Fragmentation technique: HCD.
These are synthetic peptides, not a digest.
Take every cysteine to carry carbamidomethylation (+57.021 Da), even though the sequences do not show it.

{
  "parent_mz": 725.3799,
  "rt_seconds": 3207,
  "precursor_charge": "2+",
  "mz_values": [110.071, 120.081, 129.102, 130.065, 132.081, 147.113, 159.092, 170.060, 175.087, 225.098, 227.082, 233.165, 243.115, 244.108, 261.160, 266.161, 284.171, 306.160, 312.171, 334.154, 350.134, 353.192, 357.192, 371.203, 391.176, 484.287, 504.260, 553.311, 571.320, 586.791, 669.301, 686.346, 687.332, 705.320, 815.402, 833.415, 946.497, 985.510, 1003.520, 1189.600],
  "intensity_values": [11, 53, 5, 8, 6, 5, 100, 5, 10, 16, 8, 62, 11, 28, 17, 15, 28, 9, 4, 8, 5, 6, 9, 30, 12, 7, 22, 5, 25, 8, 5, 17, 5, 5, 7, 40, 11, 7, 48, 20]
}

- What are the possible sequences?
  LFWGIFDSLSHK (confidence 0.99)

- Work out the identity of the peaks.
  - 110.071: imm(H)
- 120.081: imm(F)
- 129.102: y1-H2O
- 147.113: y1
- 159.092: imm(W)
- 225.098: internal SH
- 233.165: a2
- 244.108: internal WG
- 261.160: b2
- 266.161: y2-H2O
- 284.171: y2
- 306.160: internal FW-CO
- 334.154: internal FW
- 350.134: internal FDS
- 353.192: y3-H2O
- 357.192: internal WGI
- 371.203: y3
- 391.176: internal FWG
- 484.287: y4
- 504.260: b4
- 553.311: y5-H2O
- 571.320: y5
- 586.791: y10-NH3²⁺
- 686.346: y6
- 815.402: y7-H2O
- 833.415: y7
- 946.497: y8
- 985.510: y9-H2O
- 1003.520: y9
- 1189.600: y10

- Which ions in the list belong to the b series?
  b2 and b4.

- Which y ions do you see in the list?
  y1, y2, y3, y4, y5, y6, y7, y8, y9 and y10.

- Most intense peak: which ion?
  It is imm(W) at m/z 159.092: the immonium ion of tryptophan.

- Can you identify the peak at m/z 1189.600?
  Peak at m/z 1189.600, assigned y10: the last 10 residues (WGIFDSLSHK), charge 1+.